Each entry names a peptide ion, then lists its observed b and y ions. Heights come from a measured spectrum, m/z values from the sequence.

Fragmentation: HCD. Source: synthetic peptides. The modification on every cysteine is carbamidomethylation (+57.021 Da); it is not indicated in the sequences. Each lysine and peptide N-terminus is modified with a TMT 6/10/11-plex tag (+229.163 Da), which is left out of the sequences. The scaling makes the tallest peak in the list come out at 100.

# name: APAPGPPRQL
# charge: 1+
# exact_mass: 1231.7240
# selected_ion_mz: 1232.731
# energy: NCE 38
Peak m/z	rel. int.	Annotation
301.207	60.99	b1
398.260	24.00	b2
469.297	100.00	b3
610.367	18.01	y5
623.371	47.00	b5
764.441	40.99	y7
932.531	33.01	y9
973.578	15.00	b8

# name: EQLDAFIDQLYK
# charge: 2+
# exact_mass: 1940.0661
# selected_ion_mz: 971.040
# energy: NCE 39
Peak m/z	rel. int.	Annotation
359.213	50.98	b1
376.276	58.01	y1
487.271	52.00	b2
539.339	50.98	y2
600.355	21.00	b3
652.423	20.00	y3
715.382	100.00	b4
780.482	39.99	y4
786.419	45.00	b5
895.509	20.00	y5
933.488	40.99	b6
1008.593	10.00	y6
1046.572	14.00	b7
1155.661	9.00	y7
1161.599	37.01	b8
1226.698	16.00	y8
1289.657	15.00	b9
1341.725	8.00	y9
1402.742	8.00	b10
1454.809	4.00	y10
1565.805	4.00	b11
1582.868	2.00	y11

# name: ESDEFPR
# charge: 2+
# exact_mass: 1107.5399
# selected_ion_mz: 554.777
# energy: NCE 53
Peak m/z	rel. int.	Annotation
175.119	56.98	y1
272.172	27.00	y2
359.213	25.00	b1
419.240	17.00	y3
446.245	12.00	b2
548.283	17.00	y4
561.272	100.00	b3
663.310	6.00	y5
690.314	18.99	b4
750.342	3.00	y6
837.383	2.00	b5

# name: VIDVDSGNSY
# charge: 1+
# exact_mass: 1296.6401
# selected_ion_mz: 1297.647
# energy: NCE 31
Peak m/z	rel. int.	Annotation
329.239	37.99	b1
442.323	24.00	b2
557.350	100.00	b3
656.418	23.00	b4
771.445	75.00	b5
858.477	16.00	b6
915.498	12.00	b7
1029.541	21.00	b8
1116.573	11.00	b9